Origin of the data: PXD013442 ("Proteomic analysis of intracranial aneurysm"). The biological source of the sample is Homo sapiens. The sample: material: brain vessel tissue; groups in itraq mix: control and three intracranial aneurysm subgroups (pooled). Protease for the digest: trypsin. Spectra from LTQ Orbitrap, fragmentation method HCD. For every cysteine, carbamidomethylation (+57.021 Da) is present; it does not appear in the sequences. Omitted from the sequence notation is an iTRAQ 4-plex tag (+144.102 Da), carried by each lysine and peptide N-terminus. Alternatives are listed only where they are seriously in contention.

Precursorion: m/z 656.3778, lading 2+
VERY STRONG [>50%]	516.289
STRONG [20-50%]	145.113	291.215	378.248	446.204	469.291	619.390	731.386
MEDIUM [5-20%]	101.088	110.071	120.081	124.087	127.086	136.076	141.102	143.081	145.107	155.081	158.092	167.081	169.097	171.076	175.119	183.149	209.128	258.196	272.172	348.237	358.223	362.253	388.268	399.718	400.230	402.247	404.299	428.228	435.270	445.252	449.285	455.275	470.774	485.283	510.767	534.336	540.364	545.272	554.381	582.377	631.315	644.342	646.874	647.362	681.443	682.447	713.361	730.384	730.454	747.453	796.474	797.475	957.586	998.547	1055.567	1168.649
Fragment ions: 175.119 [y1 +R], 445.252 [y4 +AQA], 516.289 [y5 +A], 631.315 [y6 +D], 730.384 [y7 +V], 258.196 [b1 +L], 469.291 [b4 +GPG], 582.377 [b5 +L], 681.443 [b6 +V], 796.474 [b7 +D], 158.092 [y1-NH3], 428.228 [y4-NH3], 713.361 [y7-NH3], 554.381 [a5]
Candidate sequences:
#1 LGPGLVDAAQAR | high, 99%
Calculated mass: 1310.7428 Da; Bonds covered: 7 of 11; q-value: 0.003; Protein's organism: Homo sapiens; Residues whose order the peaks leave open: G2-G4, A9-A11